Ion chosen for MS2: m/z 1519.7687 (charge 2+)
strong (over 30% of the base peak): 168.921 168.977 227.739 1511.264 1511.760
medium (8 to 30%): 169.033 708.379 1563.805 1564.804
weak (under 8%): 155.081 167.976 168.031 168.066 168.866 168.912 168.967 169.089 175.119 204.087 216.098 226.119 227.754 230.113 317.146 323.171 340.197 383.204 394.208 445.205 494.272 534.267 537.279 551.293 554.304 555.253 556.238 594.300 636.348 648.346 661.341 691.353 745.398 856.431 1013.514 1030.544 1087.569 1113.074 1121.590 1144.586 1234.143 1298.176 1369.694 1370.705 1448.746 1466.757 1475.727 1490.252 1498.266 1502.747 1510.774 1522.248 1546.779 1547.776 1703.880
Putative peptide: QTSQQPAGPPAQQRPPPQGGPPQPGPGPQR [90%]
Chemical formula: C130H204N44O41
Error: -0.1 ppm
Share of listed intensity explained: 56%
Backbone bonds with an ion: 12 of 29
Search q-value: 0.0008
Residues the ladder does not order: Q1-T2, Q5-R14, P17-Q18, P21-Q23, P24-G25, P26-Q29
What each peak is: 175.119 (y1), 554.304 (y5), 708.379 (y7), 1030.544 (y10), 1087.569 (y11), 1144.586 (y12), 1369.694 (y14), 1466.757 (y15), 1563.805 (y16), 230.113 (b2), 317.146 (b3), 445.205 (b4), 1475.727 (b14), 383.204 (y3-17), 537.279 (y5-17), 594.300 (y6-17), 691.353 (y7-17), 1013.514 (y10-17), 1546.779 (y16-17), 555.253 (b5-18), 556.238 (b5-17), 1510.774 (precursor-18(2+)), 1511.264 (precursor-17(2+)), 226.119 (internal PAG), 323.171 (internal PPQ), 394.208 (internal PPAQ), 534.267 (internal PPPQGG), 1370.705 (y14+i), 1511.760 (precursor-17(2+)+i), 1547.776 (y16-17+i), 1564.804 (y16+i)

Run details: Proteolytic enzyme: trypsin. Which fragmentation method? HCD.